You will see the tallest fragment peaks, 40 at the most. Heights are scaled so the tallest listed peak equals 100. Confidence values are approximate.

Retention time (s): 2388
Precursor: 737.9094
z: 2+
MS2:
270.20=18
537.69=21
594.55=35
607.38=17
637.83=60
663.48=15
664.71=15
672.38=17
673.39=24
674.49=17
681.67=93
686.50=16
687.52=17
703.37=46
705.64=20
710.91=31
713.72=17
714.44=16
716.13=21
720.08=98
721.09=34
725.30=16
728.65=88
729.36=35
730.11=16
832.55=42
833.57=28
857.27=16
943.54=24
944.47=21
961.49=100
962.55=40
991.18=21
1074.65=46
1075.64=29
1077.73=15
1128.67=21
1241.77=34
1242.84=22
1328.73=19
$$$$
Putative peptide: ISSLLEENKNLSK
Conf.: 0.99
Molecular formula: C63H111N17O23
Precursor mass error: +0.3 ppm
Matched intensity: 61%
Cleavages seen: 10 of 12
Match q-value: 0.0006
From protein: Alanine--tRNA ligase (alaS, Q18BE7)
Residues: 734-746
Protein's organism: Clostridioides difficile
What each peak is: 270.20 [b3-H2O], 594.55 [y10 2+], 637.83 [y11 2+], 672.38 [y12-H2O 2+], 681.67 [y12 2+], 686.50 [y6-NH3], 703.37 [y6], 728.65 [precursor-H2O 2+], 832.55 [y7], 833.57 [y7 M+1], 943.54 [y8-H2O], 961.49 [y8], 962.55 [y8 M+1], 1074.65 [y9], 1075.64 [y9 M+1], 1128.67 [b10], 1241.77 [b11], 1242.84 [b11 M+1], 1328.73 [b12]

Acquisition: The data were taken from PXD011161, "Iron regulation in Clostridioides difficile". The sample was obtained from Clostridioides difficile 050-P50-2011. Sample details: material: cells (cytoplasmic proteome); genotype: wild type; treatment: low iron; dose: 0.2 µM iron; time: exponential growth phase; medium: Clostridium difficile minimal medium (CDMM). The protease here was trypsin. For these measurements the instrument was LTQ Orbitrap Elite and fragmentation was done by CID. Low-resolution MS/MS; allow 0.5 m/z on fragment masses.